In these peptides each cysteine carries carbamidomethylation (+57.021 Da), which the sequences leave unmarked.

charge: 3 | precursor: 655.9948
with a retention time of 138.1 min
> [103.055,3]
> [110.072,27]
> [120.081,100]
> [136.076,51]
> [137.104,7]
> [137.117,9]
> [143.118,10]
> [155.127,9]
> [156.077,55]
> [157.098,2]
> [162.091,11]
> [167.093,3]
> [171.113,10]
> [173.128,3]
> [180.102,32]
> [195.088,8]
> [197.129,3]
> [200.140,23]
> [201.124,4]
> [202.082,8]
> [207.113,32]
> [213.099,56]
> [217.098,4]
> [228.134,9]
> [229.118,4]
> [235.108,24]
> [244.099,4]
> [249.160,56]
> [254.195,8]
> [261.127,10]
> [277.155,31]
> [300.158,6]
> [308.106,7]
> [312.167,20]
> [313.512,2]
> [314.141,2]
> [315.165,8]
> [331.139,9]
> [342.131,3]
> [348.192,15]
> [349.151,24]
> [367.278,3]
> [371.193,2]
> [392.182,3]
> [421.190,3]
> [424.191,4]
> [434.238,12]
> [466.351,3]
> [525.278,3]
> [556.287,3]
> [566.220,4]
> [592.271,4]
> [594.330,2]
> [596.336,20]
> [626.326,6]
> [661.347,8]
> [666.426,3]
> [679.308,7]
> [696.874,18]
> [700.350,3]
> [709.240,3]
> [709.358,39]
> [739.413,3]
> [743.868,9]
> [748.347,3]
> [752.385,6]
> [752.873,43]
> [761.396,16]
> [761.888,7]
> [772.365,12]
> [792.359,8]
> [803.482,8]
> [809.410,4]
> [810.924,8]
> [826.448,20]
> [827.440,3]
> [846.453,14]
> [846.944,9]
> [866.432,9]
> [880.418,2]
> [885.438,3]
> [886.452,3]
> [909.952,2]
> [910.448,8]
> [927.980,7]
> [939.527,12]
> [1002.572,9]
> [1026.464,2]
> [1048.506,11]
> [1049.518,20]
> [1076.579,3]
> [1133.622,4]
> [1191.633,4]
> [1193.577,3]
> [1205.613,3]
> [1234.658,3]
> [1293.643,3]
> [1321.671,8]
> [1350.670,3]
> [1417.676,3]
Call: FSNISPEN(+0.98)HISLTNVVGH, probability 99%
Modified residues: deamidation on N8
Elemental formula: C86H132N24O29
Calculated mass: 1964.9592 Da
Mass error: +1.7 ppm
Matched intensity: 50%
Bond coverage: 14 of 17
Protein match: Interferon-inducible double-stranded RNA-dependent protein kinase activator A (PRKRA, O75569)
Order taken from the database: P6-N8, N14-V15
Labelled peaks: 110.072: imm(H), 120.081: imm(F), 156.077: y1, 157.098: int. VG, 173.128: int. IS-CO, 195.088: y2-H2O, 200.140: int. NI-CO, 201.124: int. IS, 202.082: int. SN, 207.113: a2, 213.099: y2, 217.098: b2-H2O, 228.134: int. NI, 235.108: b2, 312.167: y3, 315.165: int. SNI, 331.139: b3-H2O, 342.131: int. PEN(+0.98), 349.151: b3, 525.278: y5, 592.271: int. PEN(+0.98)HI, 626.326: y6, 679.308: int. PEN(+0.98)HIS, 700.350: y13-H2O(2+), 709.358: y13(2+), 739.413: y7, 743.868: y14-H2O(2+), 752.873: y14(2+), 809.410: y15(2+), 826.448: y8, 866.432: y16(2+), 909.952: y17(2+), 939.527: y9, 1076.579: y10

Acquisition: Taxonomy: Homo sapiens. Conditions of this sample: material: formalin-fixed paraffin-embedded tumor tissue; clinical group: diffuse large B-cell lymphoma; mixed: patient tumor and super-SILAC cell line standard; extract: tryptic peptides, strong anion exchange fractionation. Acquired with HCD fragmentation.